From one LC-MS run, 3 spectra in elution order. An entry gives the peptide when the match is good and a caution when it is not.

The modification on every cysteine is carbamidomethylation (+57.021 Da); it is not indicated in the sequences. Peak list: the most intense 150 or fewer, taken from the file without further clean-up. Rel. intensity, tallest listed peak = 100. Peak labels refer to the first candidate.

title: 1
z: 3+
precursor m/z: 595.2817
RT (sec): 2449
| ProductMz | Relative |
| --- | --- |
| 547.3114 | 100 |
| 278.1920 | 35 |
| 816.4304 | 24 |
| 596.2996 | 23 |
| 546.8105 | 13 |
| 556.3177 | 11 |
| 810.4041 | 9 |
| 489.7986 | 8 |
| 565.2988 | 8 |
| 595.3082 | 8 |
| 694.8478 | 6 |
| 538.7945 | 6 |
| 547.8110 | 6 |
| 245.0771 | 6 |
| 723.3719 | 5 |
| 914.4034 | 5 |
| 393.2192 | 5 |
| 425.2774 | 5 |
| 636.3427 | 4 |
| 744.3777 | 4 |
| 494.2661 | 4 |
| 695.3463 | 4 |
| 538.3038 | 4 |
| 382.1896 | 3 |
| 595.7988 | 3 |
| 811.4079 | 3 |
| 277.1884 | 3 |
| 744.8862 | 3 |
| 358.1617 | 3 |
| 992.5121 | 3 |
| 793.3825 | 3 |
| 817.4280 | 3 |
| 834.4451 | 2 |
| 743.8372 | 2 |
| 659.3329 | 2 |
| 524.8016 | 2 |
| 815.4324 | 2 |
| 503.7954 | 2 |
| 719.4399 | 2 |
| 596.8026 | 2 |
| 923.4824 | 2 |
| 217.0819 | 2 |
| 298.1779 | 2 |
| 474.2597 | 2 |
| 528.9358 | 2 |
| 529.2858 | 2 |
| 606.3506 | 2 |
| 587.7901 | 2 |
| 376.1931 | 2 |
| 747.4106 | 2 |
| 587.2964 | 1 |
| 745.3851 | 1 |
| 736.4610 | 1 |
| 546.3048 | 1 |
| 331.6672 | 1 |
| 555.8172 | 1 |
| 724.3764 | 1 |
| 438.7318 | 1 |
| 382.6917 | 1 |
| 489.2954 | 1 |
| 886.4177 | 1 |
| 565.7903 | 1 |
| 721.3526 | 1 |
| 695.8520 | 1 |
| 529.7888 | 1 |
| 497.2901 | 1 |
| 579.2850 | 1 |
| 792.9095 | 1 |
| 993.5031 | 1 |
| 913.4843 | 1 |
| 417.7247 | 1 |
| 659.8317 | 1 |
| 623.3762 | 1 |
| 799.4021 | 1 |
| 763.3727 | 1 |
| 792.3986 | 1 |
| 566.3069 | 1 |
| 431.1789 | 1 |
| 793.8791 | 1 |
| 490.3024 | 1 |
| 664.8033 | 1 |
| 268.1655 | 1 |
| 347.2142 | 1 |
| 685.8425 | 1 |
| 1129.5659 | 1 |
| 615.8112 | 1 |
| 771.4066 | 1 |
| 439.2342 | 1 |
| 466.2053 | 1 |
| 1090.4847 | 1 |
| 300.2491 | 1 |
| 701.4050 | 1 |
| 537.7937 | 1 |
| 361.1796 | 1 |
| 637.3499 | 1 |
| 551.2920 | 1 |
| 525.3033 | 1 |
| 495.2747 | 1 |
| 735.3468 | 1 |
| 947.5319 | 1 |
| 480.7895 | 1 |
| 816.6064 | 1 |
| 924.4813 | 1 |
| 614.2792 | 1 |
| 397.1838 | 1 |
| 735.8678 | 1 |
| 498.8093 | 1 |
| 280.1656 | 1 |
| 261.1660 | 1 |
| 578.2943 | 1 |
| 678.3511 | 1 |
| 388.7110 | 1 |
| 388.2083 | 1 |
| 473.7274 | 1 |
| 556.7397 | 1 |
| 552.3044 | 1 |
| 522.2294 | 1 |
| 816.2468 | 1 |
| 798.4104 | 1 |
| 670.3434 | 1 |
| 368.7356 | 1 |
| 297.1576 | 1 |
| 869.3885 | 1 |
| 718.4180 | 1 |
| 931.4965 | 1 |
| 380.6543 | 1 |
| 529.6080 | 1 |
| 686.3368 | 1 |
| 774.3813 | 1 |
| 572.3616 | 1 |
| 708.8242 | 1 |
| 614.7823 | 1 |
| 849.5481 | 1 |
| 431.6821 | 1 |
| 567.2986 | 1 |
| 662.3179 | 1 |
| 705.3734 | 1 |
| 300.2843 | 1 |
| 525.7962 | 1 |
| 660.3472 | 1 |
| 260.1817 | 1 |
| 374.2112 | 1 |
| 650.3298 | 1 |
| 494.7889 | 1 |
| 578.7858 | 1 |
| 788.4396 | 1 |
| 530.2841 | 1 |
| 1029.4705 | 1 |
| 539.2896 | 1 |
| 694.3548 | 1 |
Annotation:
| m/z | ion |
|---|---|
| 393.22 | y3 |
| 494.27 | y4 |
| 565.30 | y5 |
| 636.34 | y6 |
| 723.37 | y7 |
| 810.40 | y8 |
| 923.48 | y9 |
| 1090.48 | y10 |
| 614.28 | y11²⁺ |
| 664.80 | y12²⁺ |
| 743.84 | y14²⁺ |
| 298.18 | b3 |
| 694.35 | b7 |
| 431.18 | b8²⁺ |
| 376.19 | y3-NH3 |
| 705.37 | y7-H2O |
| 792.40 | y8-H2O |
| 992.51 | y10-H3PO4 |
| 1129.57 | y11-H3PO4 |
| 615.81 | y12-H3PO4²⁺ |
| 659.33 | y13-H3PO4²⁺ |
| 694.85 | y14-H3PO4²⁺ |
| 744.38 | y15-H3PO4²⁺ |
| 792.91 | y16-H3PO4²⁺ |
| 280.17 | b3-H2O |
| 539.29 | b6-H2O |
| 763.37 | b8-H3PO4 |
| 382.19 | b8-H3PO4²⁺ |
| 438.73 | b9-H3PO4²⁺ |
| 522.23 | b10-H2O²⁺ |
| 268.17 | int. PVA |
| 397.18 | int. ASTH |
| 382.69 | b8-H3PO4²⁺ 13C |
| 431.68 | b8²⁺ 13C |
| 439.23 | b9-H3PO4²⁺ 13C |
| 566.31 | y5 13C |
| 614.78 | y11²⁺ 13C |
| 637.35 | y6 13C |
| 659.83 | y13-H3PO4²⁺ 13C |
| 695.35 | y14-H3PO4²⁺ 13C |
| 695.85 | y14-H3PO4²⁺ 13C2 |
| 724.38 | y7 13C |
| 744.89 | y15-H3PO4²⁺ 13C |
| 745.39 | y15-H3PO4²⁺ 13C2 |
| 811.41 | y8 13C |
| 924.48 | y9 13C |
Assignment: TPVASTHS[+79.9663]ISSAATPDR[+6.0201]
Match probability: 0.50
Lower-ranked matches: TPVAST[+79.9663]HSISSAATPDR[+6.0201], 0.30; TPVAS[+79.9663]THSISSAATPDR[+6.0201], 0.15
The fragments leave the site open.
Organism: Homo sapiens
Observed mass: 1782.823 Da

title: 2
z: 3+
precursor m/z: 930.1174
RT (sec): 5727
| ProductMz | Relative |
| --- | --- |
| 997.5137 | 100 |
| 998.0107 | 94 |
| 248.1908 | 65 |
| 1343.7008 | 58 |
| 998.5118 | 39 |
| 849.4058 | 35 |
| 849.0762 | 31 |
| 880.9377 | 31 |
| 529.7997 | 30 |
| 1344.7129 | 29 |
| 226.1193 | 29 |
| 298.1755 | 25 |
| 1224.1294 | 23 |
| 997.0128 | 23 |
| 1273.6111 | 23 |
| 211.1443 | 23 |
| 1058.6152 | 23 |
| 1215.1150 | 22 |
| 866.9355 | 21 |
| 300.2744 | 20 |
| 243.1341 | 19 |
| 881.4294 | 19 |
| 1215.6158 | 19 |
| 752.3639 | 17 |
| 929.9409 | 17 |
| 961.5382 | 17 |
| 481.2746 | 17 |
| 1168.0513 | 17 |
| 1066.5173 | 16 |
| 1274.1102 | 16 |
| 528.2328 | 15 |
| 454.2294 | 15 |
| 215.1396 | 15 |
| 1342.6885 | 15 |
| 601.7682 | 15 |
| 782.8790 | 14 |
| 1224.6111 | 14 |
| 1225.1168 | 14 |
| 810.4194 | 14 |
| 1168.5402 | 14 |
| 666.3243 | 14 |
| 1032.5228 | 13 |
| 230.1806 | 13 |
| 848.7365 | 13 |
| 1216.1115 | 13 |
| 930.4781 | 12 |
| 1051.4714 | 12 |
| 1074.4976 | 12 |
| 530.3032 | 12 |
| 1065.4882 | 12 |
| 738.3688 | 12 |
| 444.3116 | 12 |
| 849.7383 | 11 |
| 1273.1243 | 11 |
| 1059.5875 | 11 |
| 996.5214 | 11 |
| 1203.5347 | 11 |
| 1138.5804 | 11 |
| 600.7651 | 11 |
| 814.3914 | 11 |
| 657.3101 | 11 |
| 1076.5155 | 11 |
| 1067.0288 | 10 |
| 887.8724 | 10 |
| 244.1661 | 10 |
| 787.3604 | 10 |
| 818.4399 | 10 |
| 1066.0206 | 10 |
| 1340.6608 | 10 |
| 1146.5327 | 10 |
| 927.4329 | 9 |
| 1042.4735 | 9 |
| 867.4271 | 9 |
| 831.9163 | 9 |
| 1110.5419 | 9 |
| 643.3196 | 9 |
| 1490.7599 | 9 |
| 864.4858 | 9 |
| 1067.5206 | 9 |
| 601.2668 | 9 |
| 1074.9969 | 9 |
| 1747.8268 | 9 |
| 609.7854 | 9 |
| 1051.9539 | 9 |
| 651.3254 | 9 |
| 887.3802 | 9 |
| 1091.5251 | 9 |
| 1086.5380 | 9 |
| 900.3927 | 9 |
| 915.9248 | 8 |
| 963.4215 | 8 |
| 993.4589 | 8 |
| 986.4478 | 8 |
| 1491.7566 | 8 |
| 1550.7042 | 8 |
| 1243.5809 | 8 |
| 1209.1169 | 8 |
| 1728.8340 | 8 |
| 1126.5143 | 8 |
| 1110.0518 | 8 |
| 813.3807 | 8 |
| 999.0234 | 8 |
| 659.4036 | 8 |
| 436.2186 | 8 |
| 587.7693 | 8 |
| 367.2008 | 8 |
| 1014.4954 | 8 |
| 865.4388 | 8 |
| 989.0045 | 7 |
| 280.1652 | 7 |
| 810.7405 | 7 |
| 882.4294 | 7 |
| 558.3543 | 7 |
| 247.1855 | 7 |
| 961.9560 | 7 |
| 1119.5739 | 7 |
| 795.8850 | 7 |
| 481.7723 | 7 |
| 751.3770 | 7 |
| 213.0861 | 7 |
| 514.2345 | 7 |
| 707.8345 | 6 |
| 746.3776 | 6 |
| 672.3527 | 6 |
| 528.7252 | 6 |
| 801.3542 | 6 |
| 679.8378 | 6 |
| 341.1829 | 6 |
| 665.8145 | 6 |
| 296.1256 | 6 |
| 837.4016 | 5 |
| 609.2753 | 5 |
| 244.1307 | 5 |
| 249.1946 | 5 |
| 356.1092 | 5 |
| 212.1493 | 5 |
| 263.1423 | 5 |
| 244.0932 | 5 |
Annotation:
| m/z | ion |
|---|---|
| 248.19 | y2 |
| 444.31 | y4 |
| 558.35 | y5 |
| 659.40 | y6 |
| 1343.70 | y12 |
| 672.35 | y12²⁺ |
| 1490.76 | y13 |
| 997.51 | y18²⁺ |
| 1168.05 | y21²⁺ |
| 1273.12 | y23²⁺ |
| 849.08 | y23³⁺ |
| 244.13 | b3 |
| 341.18 | b4 |
| 1065.49 | b20²⁺ |
| 230.18 | y2-H2O |
| 989.00 | y18-NH3²⁺ |
| 1224.13 | y23-H3PO4²⁺ |
| 226.12 | b3-H2O |
| 1042.47 | b11-H2O |
| 280.17 | int. PLS-H2O |
| 298.18 | int. PLS |
| 367.20 | int. PPAT |
| 651.33 | int. PPATHF |
| 249.19 | y2 13C |
| 849.41 | y23³⁺ 13C |
| 849.74 | y23³⁺ 13C2 |
| 998.01 | y18²⁺ 13C |
| 998.51 | y18²⁺ 13C2 |
| 1344.71 | y12 13C |
| 1491.76 | y13 13C |
Assignment: GSVPLSSS[+79.9663]PPATHFPDETEITNPVPK[+4.0251]
Match probability: 0.55
Lower-ranked matches: GSVPLS[+79.9663]SSPPATHFPDETEITNPVPK[+4.0251], 0.20; GSVPLSS[+79.9663]SPPATHFPDETEITNPVPK[+4.0251], 0.10
The fragments leave the site open.
Organism: Homo sapiens
Observed mass: 2787.330 Da

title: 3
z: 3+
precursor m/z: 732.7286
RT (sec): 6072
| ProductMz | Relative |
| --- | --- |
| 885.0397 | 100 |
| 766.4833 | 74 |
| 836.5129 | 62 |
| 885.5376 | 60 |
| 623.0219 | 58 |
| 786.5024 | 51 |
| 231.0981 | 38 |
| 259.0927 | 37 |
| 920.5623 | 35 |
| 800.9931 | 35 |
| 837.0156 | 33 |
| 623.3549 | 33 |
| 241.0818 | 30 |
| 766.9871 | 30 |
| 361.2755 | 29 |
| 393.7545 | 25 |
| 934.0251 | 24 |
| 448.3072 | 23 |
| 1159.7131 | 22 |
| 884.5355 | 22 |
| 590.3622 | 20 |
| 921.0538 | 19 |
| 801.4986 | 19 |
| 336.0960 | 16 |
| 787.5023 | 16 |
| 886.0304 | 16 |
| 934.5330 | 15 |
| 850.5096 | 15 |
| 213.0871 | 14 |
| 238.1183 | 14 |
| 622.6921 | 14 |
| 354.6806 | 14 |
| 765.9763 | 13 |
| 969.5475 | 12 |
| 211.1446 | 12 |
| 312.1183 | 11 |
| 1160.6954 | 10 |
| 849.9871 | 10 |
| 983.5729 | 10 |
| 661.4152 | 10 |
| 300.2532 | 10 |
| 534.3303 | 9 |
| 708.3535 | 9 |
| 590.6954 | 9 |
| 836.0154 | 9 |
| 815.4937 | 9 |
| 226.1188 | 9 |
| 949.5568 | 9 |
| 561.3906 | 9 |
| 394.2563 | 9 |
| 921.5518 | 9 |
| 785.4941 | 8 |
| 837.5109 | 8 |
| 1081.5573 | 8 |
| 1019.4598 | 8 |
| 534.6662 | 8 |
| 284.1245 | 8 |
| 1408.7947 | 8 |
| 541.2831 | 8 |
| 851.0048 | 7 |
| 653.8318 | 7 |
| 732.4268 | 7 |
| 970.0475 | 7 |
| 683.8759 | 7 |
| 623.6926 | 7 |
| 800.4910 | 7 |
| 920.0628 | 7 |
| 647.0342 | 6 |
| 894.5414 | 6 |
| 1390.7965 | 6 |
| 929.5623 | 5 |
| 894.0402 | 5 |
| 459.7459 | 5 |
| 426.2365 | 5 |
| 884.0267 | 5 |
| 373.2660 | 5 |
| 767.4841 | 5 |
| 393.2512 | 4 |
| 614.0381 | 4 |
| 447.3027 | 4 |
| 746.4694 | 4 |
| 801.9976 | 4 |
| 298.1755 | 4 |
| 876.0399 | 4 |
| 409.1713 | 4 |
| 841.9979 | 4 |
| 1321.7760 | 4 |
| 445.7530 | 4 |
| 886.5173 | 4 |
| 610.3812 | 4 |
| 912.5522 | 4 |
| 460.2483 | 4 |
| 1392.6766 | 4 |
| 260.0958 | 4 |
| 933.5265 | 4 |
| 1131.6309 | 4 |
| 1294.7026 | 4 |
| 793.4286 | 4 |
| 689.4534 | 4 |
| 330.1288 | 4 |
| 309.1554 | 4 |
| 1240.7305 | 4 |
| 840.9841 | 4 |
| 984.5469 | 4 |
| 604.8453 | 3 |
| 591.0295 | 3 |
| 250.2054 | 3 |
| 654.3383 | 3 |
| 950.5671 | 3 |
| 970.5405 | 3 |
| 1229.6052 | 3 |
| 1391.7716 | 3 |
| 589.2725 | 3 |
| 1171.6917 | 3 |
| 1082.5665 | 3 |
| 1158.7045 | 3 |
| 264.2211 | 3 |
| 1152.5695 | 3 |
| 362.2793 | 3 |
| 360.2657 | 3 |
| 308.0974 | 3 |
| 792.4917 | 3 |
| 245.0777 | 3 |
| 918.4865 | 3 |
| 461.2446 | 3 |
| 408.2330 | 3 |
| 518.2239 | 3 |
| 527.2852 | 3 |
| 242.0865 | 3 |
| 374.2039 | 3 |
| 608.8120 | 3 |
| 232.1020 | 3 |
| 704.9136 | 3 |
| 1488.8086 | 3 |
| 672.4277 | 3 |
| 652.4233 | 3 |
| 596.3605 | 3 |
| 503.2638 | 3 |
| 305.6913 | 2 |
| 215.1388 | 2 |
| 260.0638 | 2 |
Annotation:
| m/z | ion |
|---|---|
| 264.22 | y2 |
| 361.28 | y3 |
| 448.31 | y4 |
| 561.39 | y5 |
| 689.45 | y6 |
| 786.50 | y7 |
| 393.75 | y7²⁺ |
| 949.56 | y8 |
| 1159.71 | y10 |
| 661.42 | y11²⁺ |
| 766.48 | y13²⁺ |
| 849.99 | y14²⁺ |
| 934.03 | y16²⁺ |
| 623.02 | y16³⁺ |
| 969.55 | y17²⁺ |
| 259.09 | b2 |
| 330.13 | b3 |
| 672.43 | y6-NH3 |
| 800.99 | y14-H3PO4²⁺ |
| 840.98 | y14-H2O²⁺ |
| 836.51 | y15-H3PO4²⁺ |
| 885.04 | y16-H3PO4²⁺ |
| 920.56 | y17-H3PO4²⁺ |
| 241.08 | b2-H2O |
| 312.12 | b3-H2O |
| 409.17 | b4-H2O |
| 1019.46 | b9-H2O |
| 1229.61 | b11-H2O |
| 1392.68 | b12-H2O |
| 231.10 | a2 |
| 211.14 | int. PL |
| 226.12 | int. PQ |
| 298.18 | int. ISP |
| 336.10 | int. PAS[+79.9663] |
| 373.27 | int. PLR[+6.0201] |
| 426.24 | int. PQIS |
| 708.35 | int. PAS[+79.9663]PLR[+6.0201] |
| 746.47 | int. PLR[+6.0201]PLY |
| 232.10 | a2 13C |
| 242.09 | b2-H2O 13C |
| 260.10 | b2 13C |
| 362.28 | y3 13C |
| 394.26 | y7²⁺ 13C |
| 623.35 | y16³⁺ 13C |
| 623.69 | y16³⁺ 13C2 |
| 766.99 | y13²⁺ 13C |
| 767.48 | y13²⁺ 13C2 |
| 787.50 | y7 13C |
| 801.50 | y14-H3PO4²⁺ 13C |
| 802.00 | y14-H3PO4²⁺ 13C2 |
| 837.02 | y15-H3PO4²⁺ 13C |
| 837.51 | y15-H3PO4²⁺ 13C2 |
| 885.54 | y16-H3PO4²⁺ 13C |
| 934.53 | y16²⁺ 13C |
| 950.57 | y8 13C |
| 970.05 | y17²⁺ 13C |
| 970.54 | y17²⁺ 13C2 |
Assignment: EEAPAS[+79.9663]PLR[+6.0201]PLYPQISPLK[+4.0251]
Match probability: 0.99
Lower-ranked matches: none close
PTMs: phosphorylation on S6, a heavy SILAC label on R9 and a SILAC label on K19
Precursor mass error: +0.1 ppm
Organism: Homo sapiens
Observed mass: 2195.164 Da
Stretches of unproven order: P4-A5, P7-L8, P10-L11, L18-K19

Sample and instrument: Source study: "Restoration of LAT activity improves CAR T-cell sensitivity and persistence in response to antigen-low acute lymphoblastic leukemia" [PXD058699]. The origin of the sample is Homo sapiens. Sample details: strain: Jurkat (CD22BBz CAR clone) co-incubated with NALM6; material: cells; time: 15 min co-incubation; extract: phosphopeptides (TiO2 and Fe-NTA enrichment); fraction: high pH fraction 5. Enzyme: trypsin. Note that the data were acquired on Q Exactive HF-X with HCD fragmentation.